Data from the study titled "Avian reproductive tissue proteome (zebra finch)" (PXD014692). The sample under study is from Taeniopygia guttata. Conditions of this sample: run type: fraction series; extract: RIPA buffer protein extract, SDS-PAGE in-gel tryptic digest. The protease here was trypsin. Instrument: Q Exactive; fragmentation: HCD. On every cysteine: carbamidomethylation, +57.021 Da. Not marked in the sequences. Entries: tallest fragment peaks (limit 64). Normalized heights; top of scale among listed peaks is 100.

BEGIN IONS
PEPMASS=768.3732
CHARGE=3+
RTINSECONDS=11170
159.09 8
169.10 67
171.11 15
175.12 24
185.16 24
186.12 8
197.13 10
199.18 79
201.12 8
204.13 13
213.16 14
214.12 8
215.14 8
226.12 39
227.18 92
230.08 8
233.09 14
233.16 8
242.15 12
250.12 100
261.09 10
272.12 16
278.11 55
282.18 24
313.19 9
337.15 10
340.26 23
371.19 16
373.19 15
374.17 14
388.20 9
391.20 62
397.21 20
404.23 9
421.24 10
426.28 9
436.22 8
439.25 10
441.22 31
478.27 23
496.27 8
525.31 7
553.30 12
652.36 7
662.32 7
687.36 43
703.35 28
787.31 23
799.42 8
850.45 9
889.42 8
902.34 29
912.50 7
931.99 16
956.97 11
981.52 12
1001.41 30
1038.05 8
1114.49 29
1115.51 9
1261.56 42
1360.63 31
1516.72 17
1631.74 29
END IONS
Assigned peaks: y1 = 175.12; y3 = 441.22; y6 = 787.31; y7 = 902.34; y8 = 1001.41; y9 = 1114.49; y10 = 1261.56; y11 = 1360.63; y13 = 1516.72; y14 = 1631.74; y17²⁺ = 956.97; b2 = 278.11; b3 = 391.20; b2-NH3 = 261.09; b3-H2O = 373.19; b3-NH3 = 374.17; a2 = 250.12; int PA = 169.10; int LV-CO = 185.16; int LV = 213.16; int N(deam)GV = 272.12; int LPA = 282.18; int N(deam)GVV = 371.19; int PAIN(deam) = 397.21; int PAIN(deam)GV = 553.30
Best hit: NYLPAIN(deam)GVVFLVDCADHER
ID confidence: 98%
Modified residues: deamidation on N7 | Mass error: -3.2 ppm | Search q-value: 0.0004